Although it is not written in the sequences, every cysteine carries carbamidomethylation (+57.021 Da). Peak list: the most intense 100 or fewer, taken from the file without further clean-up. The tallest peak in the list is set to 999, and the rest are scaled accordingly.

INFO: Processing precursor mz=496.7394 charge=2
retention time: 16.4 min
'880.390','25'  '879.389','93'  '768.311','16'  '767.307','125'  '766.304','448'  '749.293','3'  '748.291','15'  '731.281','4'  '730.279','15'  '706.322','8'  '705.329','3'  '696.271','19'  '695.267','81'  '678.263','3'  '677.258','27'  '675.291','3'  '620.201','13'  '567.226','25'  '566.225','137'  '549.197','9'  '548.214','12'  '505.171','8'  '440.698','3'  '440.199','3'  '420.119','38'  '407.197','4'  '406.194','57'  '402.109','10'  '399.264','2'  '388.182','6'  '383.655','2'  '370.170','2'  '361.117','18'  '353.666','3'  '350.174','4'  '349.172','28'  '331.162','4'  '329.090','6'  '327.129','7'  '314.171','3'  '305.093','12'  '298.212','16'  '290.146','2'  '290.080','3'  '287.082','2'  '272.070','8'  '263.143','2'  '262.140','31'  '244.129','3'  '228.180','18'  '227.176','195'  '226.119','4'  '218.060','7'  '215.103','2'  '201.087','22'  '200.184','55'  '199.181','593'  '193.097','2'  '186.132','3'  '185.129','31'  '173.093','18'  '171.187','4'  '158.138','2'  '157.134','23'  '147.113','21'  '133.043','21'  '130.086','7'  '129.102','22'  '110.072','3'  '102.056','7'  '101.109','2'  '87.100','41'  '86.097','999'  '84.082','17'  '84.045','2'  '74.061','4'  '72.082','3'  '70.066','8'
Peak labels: 84.045 (imm E-H2O), 84.082 (imm K-NH3), 86.097 (imm L/I), 87.100 (imm L/I iso1), 101.109 (imm K), 102.056 (imm E), 129.102 (y1-H2O), 130.086 (y1-NH3), 133.043 (imm C(cam)), 147.113 (y1), 157.134 (int(LA-CO)), 158.138 (int(LA-CO) iso1), 173.093 (int(AE-CO)), 185.129 (int(LA)), 186.132 (int(LA) iso1), 199.181 (a2), 200.184 (a2 iso1), 201.087 (int(AE)), 218.060 (int(CG)), 227.176 (b2), 228.180 (b2 iso1), 244.129 (y2-H2O), 262.140 (y2), 263.143 (y2 iso1), 272.070 (int(EC-H2O)), 287.082 (int(CGS-H2O)), 290.080 (int(EC)), 298.212 (b3), 305.093 (int(CGS)), 314.171 (int(LAE)), 331.162 (y3-H2O), 349.172 (y3), 350.174 (y3 iso1), 361.117 (int(AEC)), 383.655 (y7++), 388.182 (y4-H2O), 406.194 (y4), 407.197 (y4 iso1), 420.119 (int(CGSD)), 440.199 (y8++), 440.698 (y8++ iso1), 548.214 (y5-H2O), 549.197 (y5-NH3), 566.225 (y5), 567.226 (y5 iso1), 677.258 (y6-H2O), 678.263 (y6-H2O iso1), 695.267 (y6), 696.271 (y6 iso1), 748.291 (y7-H2O), 749.293 (y7-H2O iso1), 766.304 (y7), 767.307 (y7 iso1), 768.311 (y7 iso2), 879.389 (y8), 880.390 (y8 iso1)
Match: LLAECGSDK (confidence 0.99)
Mods: only the fixed ones | Precursor error: -0.2 ppm | Cleavages seen: 8 of 8 | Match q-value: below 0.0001 | Organism: Paracoccus denitrificans | Measured neutral mass: 991.464 Da

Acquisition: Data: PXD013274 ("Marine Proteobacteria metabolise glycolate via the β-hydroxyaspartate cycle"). In terms of species, the sample is from Paracoccus denitrificans PD1222. Sample details: strain: PD1222; material: cells; time: mid-exponential phase; extract: SDS lysate, tryptic peptides (SP3). The proteins had been digested by trypsin. Run on Q Exactive.